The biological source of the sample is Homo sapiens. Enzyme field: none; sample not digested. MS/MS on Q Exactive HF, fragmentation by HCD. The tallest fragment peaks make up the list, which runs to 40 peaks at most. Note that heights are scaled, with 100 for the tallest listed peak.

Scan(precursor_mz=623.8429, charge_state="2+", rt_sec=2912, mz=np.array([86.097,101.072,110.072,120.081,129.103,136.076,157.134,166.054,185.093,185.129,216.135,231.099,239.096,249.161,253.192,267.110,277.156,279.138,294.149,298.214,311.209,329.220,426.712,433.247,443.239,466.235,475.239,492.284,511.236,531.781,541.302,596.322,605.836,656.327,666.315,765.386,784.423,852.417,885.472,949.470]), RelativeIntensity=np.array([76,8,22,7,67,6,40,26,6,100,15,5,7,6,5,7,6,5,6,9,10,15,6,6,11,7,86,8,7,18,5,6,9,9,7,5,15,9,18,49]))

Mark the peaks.
166.054: y1 | 294.149: y2 | 666.315: y5 | 765.386: y6 | 852.417: y7 | 426.712: y7++ | 949.470: y8 | 475.239: y8++ | 531.781: y9++ | 185.129: b2 | 298.214: b3 | 885.472: y8-CH4SO | 443.239: y8-CH4SO++ | 466.235: y8-H2O++ | 157.134: a2 | 185.093: int. PS | 541.302: int. PSVKE | 656.327: int. PSVKED | 86.097: Imm-L/I

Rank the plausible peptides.
* ALLPSVKEDKM[+15.9949] (0.99)

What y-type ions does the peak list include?
y1, y2, y5, y6, y7, y8 and y9.

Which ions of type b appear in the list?
b2 and b3.